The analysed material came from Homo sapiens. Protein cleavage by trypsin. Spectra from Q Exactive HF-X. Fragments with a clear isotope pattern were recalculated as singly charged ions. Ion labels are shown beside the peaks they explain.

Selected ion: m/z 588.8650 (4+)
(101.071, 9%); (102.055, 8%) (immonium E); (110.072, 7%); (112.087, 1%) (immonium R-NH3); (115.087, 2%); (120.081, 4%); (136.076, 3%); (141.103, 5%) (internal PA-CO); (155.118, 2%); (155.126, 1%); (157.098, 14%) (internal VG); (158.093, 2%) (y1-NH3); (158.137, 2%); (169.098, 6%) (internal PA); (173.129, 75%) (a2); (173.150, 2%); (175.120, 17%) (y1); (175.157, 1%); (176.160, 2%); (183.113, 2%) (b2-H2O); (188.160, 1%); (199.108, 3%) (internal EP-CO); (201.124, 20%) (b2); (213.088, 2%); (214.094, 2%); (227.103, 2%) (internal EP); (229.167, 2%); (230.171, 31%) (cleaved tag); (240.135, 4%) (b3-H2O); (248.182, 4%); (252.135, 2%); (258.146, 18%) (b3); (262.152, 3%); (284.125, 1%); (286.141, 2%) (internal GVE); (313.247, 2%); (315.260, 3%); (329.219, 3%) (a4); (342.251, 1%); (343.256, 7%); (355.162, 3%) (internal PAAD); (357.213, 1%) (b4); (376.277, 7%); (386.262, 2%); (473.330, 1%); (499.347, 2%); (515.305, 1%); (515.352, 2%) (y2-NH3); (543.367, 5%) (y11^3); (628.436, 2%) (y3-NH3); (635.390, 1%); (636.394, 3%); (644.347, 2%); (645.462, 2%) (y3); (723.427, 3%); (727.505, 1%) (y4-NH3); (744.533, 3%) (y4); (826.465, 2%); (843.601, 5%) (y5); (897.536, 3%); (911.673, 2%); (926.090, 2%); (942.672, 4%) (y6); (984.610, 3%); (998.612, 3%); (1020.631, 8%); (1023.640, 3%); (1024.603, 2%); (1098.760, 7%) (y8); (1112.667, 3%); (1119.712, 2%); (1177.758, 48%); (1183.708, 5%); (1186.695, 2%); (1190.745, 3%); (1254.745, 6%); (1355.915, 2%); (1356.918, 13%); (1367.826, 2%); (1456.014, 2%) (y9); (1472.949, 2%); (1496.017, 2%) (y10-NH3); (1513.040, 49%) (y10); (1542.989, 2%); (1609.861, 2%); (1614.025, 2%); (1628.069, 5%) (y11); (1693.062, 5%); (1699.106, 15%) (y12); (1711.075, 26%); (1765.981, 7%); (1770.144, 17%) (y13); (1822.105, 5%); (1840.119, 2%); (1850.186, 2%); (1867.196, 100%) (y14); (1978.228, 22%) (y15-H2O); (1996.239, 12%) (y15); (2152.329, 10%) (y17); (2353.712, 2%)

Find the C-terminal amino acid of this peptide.
R, that is, arginine.

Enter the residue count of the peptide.
19 amino acid residues.

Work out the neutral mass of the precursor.
By the relation M = (m/z − 1.00728) × 4, M is 2351.431 Da.

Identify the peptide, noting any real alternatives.
TVGVEPAADGK(+229.16)GVVVVIK(+229.16)R
Est. probability: 99%

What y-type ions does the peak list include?
y1, y3, y4, y5, y6, y8, y9, y10, y11, y12, y13, y14, y15 and y17.

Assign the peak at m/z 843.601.
The ion y5 accounts for m/z 843.601: the last 5 residues (VVIKR), charge 1+.

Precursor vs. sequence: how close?
The theoretical m/z is 588.8649, which gives an error of +0.1 ppm.

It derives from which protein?
Large ribosomal subunit protein eL28 (RPL28, P46779), residues 48 to 66.